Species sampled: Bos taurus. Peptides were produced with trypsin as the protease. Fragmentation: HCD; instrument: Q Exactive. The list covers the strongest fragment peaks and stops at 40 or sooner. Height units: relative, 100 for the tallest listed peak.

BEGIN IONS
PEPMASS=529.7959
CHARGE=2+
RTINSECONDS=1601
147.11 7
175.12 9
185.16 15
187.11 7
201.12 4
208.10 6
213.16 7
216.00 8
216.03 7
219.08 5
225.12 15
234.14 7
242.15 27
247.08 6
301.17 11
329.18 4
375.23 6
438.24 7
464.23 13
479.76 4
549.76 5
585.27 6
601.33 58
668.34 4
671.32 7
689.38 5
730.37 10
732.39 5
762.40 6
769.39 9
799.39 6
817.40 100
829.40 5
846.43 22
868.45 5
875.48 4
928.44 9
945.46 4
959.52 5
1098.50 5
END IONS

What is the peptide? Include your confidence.
VLNEQLQSK (prob. 99%)

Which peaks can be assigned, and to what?
y7 846.43, a2 185.16, y1 147.11, y2 234.14, b2 213.16, y6 732.39, y8 959.52, y7-NH3 829.40
Probable second peptide in the scan: LQSEPESIR, charge 2, m/z 529.78; its peaks: y1 175.12, b2 242.15, b3 329.18, y3 375.23, y5 601.33, y7 817.40, y8 945.46